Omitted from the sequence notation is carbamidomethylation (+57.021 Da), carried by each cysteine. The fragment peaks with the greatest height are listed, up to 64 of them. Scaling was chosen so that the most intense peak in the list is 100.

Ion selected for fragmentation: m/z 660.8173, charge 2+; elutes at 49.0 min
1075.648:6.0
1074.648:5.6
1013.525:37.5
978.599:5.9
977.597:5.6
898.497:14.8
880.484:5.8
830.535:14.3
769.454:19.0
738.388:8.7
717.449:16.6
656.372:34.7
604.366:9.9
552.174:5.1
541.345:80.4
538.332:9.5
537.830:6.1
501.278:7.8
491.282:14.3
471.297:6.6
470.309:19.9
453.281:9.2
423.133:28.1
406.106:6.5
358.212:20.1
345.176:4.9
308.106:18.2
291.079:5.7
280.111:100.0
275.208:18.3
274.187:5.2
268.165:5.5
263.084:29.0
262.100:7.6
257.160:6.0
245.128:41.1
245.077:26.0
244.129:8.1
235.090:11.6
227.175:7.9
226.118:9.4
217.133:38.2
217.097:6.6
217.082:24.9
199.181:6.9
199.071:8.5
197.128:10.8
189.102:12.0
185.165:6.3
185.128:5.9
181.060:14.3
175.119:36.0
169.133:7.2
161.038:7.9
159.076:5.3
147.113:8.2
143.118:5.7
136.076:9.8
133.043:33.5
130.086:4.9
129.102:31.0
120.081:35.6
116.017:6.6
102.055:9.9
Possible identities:
  CFDELDAPVVR - 0.99
Modified residues: only the fixed ones | Molecular formula: C57H89N15O19S | Theoretical neutral mass: 1319.6180 Da | Intensity explained: 55% | Backbone bonds with an ion: 8 of 10 | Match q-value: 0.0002 | Neutral mass: 1319.620 Da
Fragment matches:
102.06	imm(E)
120.08	imm(F)
133.04	a1
169.13	int PV-CO
175.12	y1
197.13	int PV
217.08	int DE-CO
245.08	int DE
257.16	y2-NH3
268.17	int APV
274.19	y2
280.11	a2
308.11	b2
423.13	b3
453.28	y4-NH3
470.31	y4
541.35	y5
552.17	b4
656.37	y6
769.45	y7
880.48	y8-H2O
898.50	y8
1013.53	y9

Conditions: Origin (species): Synechococcus elongatus PCC 7942 = FACHB-805. Sample details: strain: PCC 7942; material: isolated thylakoid membranes; genotype: wild type; medium: BG11; treatment: growth light (40 µmol photons m-2 s-1); time: 14 days. Protein digestion was performed with trypsin. Source instrument: Q Exactive.